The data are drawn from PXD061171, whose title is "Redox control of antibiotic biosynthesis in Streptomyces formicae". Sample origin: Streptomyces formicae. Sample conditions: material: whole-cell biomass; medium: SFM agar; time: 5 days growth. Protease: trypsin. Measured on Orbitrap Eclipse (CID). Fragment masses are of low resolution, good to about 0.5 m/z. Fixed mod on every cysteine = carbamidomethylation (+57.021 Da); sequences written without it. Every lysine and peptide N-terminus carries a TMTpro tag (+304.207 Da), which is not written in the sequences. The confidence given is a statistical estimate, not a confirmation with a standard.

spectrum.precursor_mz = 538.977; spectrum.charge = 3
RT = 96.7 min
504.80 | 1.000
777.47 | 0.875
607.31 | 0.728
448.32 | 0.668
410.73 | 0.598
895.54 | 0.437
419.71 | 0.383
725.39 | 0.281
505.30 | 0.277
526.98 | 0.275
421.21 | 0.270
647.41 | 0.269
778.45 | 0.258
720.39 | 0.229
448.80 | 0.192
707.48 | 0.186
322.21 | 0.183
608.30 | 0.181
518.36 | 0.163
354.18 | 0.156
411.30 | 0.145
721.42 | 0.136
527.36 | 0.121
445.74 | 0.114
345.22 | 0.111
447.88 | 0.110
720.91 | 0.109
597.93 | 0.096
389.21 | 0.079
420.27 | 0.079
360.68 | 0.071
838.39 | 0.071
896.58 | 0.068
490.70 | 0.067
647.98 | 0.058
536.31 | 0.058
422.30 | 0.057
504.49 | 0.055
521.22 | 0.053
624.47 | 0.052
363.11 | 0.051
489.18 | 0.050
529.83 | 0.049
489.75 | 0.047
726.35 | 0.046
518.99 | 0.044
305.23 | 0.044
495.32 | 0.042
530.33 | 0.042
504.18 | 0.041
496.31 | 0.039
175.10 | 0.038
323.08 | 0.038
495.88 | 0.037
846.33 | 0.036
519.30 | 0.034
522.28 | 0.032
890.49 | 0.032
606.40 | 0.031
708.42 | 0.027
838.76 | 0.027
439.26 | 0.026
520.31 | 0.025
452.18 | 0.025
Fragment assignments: 175.10: y1, 322.21: y2, 421.21: y3, 536.31: y4, 607.31: y5, 720.39: y6, 360.68: y6++, 777.47: y7, 389.21: y7++, 890.49: y8, 445.74: y8++, 452.18: b1, 624.47: b3, 725.39: b4, 419.71: b5++, 895.54: b6, 448.32: b6++, 504.80: b7++, 597.93: b9++, 647.41: b10++, 720.91: b11++, 518.36: y4-H2O, 606.40: b3-H2O, 707.48: b4-H2O, 439.26: b6-H2O++, 495.32: a2, 422.30: y3 iso1, 608.30: y5 iso1, 708.42: b4-H2O iso1, 726.35: b4 iso1, 778.45: y7 iso1, 896.58: b6 iso1
Leading candidate: FATTLGIADVFR (0.99)
Mods: only the fixed ones
Calculated mass: 1613.9102 Da
Intensity explained: 69%
Backbone bonds with an ion: 10 of 11
Protein's organism: Streptomyces formicae
Order taken from the database: A2-T3